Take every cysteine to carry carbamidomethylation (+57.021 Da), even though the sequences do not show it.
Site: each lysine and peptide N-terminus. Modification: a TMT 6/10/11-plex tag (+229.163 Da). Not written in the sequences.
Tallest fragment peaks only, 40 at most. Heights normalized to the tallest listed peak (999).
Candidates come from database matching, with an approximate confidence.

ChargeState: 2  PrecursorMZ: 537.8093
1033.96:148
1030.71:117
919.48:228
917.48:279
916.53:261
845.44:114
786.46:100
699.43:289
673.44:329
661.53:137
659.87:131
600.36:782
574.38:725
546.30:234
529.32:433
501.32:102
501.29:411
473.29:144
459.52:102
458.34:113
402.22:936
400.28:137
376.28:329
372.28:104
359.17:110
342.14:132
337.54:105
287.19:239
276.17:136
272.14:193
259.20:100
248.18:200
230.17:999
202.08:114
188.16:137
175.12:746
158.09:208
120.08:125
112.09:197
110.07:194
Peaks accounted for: 175.12 = y1 +R | 546.30 = y5 | 287.19 = b1 +G | 400.28 = b2 +L | 529.32 = b3 +E | 600.36 = b4 +A | 699.43 = b5 +V | 786.46 = b6 +S | 158.09 = y1-NH3 | 272.14 = y2-NH3 | 359.17 = y3-NH3 | 259.20 = a1 | 372.28 = a2 | 501.32 = a3 | 112.09 = imm. R-NH3 | 230.17 = intact tag
Rank 1: GLEAVSNR (0.99)
Modified residues: only the fixed ones
Theoretical neutral mass: 1073.6032 Da
Precursor error: +0.8 ppm
Bonds covered: 7 of 7
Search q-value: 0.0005
Measured neutral mass: 1073.604 Da
Order not shown by the fragments: none

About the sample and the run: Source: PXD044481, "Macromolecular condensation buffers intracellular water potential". Sample from Mus musculus. Recorded for this sample: material: primary lung fibroblasts; tmt channels: control, hypoosmotic, hyperosmotic, low temperature, high temperature (duplicates) mixed in one run. Proteolysis: trypsin. Spectra from Q Exactive, fragmentation method HCD.